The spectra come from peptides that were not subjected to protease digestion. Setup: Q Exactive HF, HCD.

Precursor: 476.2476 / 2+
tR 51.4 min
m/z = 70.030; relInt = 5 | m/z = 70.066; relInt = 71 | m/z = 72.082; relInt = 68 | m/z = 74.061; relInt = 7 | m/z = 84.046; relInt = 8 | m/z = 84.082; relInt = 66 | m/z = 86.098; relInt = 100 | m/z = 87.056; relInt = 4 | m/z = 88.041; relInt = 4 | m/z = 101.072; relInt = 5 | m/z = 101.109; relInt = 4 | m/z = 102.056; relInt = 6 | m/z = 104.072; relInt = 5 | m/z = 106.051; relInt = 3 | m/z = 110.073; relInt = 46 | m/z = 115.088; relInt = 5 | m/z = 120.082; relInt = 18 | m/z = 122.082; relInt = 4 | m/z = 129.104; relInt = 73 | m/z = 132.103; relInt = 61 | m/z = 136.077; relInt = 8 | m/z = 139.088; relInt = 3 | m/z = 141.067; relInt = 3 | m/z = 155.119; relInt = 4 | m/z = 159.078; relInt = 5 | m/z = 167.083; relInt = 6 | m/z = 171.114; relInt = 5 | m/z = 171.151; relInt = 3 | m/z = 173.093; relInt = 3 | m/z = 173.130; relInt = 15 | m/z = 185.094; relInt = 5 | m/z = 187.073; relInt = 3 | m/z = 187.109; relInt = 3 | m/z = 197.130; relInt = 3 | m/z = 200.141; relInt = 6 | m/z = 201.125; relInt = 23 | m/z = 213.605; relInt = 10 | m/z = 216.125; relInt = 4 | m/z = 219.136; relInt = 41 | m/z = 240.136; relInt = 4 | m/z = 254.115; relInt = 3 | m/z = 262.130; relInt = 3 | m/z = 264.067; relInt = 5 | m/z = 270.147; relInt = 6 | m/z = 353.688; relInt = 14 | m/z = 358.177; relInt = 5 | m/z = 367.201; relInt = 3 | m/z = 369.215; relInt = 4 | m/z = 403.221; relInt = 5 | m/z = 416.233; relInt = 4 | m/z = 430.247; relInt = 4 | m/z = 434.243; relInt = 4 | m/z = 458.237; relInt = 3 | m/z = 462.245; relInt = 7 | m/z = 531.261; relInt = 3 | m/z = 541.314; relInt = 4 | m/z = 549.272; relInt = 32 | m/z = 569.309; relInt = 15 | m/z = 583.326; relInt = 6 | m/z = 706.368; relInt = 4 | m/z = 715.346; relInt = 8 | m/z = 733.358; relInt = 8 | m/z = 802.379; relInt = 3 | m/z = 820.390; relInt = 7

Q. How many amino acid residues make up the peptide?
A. 9 residues long.

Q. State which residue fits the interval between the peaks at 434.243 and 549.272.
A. For a gap of 115.029, the match is aspartate (D), with residue mass 115.027.

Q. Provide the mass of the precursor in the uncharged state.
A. The m/z less the proton mass (1.00728), all multiplied by 2, is 950.481 Da.

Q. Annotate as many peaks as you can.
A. imm(P) at 70.066, imm(K-NH3) at 84.082, imm(L/I) at 86.098, imm(D) at 88.041, a1 at 101.109, imm(F) at 120.082, y1 at 132.103, internal-PS-H2O at 167.083, internal-PS at 185.094, b2 at 200.141, y2-H2O at 201.125, y2 at 219.136, b7-H2O 2+ at 358.177, y4 at 403.221, b4-H2O at 416.233, b4 at 434.243, b5-H2O at 531.261, b5 at 549.272, b7-H2O at 715.346, b7 at 733.358, b8-H2O at 802.379, b8 at 820.390

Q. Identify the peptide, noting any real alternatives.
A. KAFSDPSSL - very strong, 99%

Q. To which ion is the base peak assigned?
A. At m/z 86.098: imm(L/I), corresponding to the immonium ion of leucine or isoleucine.